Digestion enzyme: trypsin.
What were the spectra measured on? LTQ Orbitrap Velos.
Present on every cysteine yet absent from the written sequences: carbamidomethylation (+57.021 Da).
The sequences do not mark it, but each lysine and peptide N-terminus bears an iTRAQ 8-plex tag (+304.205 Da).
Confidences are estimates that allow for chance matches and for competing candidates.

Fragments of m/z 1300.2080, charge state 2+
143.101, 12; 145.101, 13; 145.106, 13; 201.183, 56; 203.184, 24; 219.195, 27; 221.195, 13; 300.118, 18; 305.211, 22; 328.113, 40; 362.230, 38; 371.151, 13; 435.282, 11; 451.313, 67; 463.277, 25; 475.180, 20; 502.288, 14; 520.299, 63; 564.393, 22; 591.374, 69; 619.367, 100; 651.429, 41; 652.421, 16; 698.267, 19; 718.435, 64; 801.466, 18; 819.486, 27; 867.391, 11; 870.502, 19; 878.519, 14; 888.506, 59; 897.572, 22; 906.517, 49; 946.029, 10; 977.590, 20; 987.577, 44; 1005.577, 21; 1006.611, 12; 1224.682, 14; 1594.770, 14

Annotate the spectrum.
300.12 is int PSD, 305.21 is tag ion, 328.11 is int PDD, 362.23 is b1, 371.15 is int PSDA, 435.28 is a2, 451.31 is y1, 463.28 is b2, 475.18 is int PDDF, 502.29 is b3-H2O, 520.30 is b3, 564.39 is y2, 591.37 is a4, 619.37 is b4, 651.43 is y3, 718.44 is b5, 801.47 is b6-H2O, 819.49 is b6, 878.52 is a7, 888.51 is b7-H2O, 897.57 is y5, 906.52 is b7, 977.59 is a8, 987.58 is b8-H2O, 1005.58 is b8, 1224.68 is y8

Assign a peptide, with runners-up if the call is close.
GTGVVTSVPSDAPDDFVSLK
Conf.: firm, 99%